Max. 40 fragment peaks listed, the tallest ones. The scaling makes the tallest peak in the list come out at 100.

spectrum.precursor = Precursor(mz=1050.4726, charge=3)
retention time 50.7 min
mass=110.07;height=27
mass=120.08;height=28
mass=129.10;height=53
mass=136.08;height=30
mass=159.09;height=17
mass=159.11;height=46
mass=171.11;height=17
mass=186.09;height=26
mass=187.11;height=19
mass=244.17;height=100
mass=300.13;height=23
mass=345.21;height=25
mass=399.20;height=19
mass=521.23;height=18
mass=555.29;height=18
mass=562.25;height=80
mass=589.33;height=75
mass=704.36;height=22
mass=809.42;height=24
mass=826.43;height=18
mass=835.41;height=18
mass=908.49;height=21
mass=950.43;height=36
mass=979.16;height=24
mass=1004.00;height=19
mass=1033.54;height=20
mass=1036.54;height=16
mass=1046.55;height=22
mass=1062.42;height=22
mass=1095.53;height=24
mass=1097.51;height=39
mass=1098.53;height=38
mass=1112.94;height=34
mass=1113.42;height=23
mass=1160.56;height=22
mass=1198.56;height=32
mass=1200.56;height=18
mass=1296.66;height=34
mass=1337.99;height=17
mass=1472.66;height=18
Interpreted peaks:
* 244.17 = y2
* 589.33 = y5
* 129.10 = y1-H2O
* 159.11 = int(VS-CO)
* 1097.51 = y9
* 950.43 = y8
* 1112.94 = y19²⁺
* 1198.56 = y10
* 136.08 = Y immonium
* 120.08 = F immonium
* 186.09 = b2
* 345.21 = y3
* 809.42 = b9-NH3
* 300.13 = b3
* 1062.42 = y18²⁺
* 704.36 = y6
* 908.49 = b10-NH3
* 187.11 = int(VS)
* 399.20 = b4
* 835.41 = y7
* 826.43 = b9
* 555.29 = b6
* 171.11 = int(AV)
* 159.09 = W immonium
Peptide call: ANNVGVSLAVTPCWCYGSETFDMDPFTPK (99%)
Mods: none
Calculated mass: 3148.3980 Da
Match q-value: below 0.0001
Source protein: L-fucose isomerase (fucI, B2UN39)
Protein positions: 76-104
Protein's organism: Akkermansia muciniphila
Residues the ladder does not order: A1-N2, G5-V6, S7-A9, P12-E19, P25-F26, P28-K29

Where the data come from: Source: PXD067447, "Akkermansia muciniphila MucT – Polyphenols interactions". Origin (species): Akkermansia muciniphila ATCC BAA-835. Sample details: strain: MucT (ATCC BAA-835); material: cells; medium: basal medium; treatment: vehicle control; time: 21 h. The peptides come from proteins digested with trypsin. For these measurements the instrument was Orbitrap Exploris 480 and fragmentation was done by HCD.